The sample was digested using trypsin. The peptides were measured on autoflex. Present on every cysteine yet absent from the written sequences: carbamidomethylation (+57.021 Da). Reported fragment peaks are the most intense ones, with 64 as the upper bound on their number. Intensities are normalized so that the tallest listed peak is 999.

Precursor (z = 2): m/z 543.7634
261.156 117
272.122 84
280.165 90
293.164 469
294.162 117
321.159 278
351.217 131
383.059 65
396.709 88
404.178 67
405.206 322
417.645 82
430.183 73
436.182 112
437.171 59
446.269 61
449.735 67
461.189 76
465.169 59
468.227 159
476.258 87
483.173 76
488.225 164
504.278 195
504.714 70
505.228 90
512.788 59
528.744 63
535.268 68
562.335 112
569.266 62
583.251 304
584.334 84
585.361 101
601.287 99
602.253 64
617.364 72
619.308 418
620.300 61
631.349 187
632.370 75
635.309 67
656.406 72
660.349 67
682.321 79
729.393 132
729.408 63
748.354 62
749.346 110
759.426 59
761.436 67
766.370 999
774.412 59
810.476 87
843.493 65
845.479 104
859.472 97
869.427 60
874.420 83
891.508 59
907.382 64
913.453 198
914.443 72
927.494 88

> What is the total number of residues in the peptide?
Length: 9 residues.

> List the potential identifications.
{"[Delta:H(2)C(2)]-FFFDVGSNK": 0.85}

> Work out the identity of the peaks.
261.156 y2+, 272.122 internal-DVG, 293.164 a2+, 321.159 b2+, 405.206 y4+, 468.227 b3+, 504.278 y5+, 583.251 b4+, 601.287 y6-H2O+, 619.308 y6+, 682.321 b5+, 748.354 y7-H2O+, 749.346 y7-NH3+, 766.370 y7+, 913.453 y8+

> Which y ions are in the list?
y2, y4, y5, y6, y7 and y8.

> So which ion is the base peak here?
Identity of m/z 766.370: y7+ - the last 7 residues (FDVGSNK), charge 1+.

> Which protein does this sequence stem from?
Transcriptional activator protein Pur-alpha (PURA, Q00577), residues 231 to 239.

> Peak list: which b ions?
b2, b3, b4 and b5.